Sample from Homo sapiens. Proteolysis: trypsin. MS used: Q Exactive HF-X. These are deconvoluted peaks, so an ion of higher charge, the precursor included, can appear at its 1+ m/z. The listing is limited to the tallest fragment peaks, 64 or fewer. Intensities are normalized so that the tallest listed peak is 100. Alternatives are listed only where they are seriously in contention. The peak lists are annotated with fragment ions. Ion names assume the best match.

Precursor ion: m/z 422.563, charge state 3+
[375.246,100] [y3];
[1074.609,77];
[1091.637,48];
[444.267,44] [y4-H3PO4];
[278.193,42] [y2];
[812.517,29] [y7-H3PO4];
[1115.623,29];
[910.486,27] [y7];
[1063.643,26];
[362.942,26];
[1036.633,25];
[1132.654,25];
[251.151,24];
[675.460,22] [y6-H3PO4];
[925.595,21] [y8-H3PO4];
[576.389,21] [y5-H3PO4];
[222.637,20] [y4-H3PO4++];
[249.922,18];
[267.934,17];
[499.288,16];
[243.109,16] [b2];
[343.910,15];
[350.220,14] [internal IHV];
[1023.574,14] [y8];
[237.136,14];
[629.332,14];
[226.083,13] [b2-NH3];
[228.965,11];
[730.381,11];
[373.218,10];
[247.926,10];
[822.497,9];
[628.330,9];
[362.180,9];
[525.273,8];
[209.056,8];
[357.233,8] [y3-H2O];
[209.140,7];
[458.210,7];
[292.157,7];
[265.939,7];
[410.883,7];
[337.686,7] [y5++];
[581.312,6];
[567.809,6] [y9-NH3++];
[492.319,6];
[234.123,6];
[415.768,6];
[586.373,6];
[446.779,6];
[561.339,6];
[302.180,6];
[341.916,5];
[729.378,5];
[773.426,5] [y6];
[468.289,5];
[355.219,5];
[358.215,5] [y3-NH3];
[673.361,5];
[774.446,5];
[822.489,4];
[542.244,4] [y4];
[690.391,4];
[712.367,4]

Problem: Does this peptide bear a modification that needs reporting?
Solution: Yes, report a SILAC label on K6, phosphorylation on S7 and a heavy SILAC label on R10.

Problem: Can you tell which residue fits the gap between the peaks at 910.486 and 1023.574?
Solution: The step is 113.088; leucine or isoleucine (L/I) has residue mass 113.084 and matches it.

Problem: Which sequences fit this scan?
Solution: NQIHVK(+4)S(ph)PPR(+6), 0.99

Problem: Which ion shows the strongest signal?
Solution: Peak m/z 375.246 -> y3: the last 3 residues (PPR), charge 1+.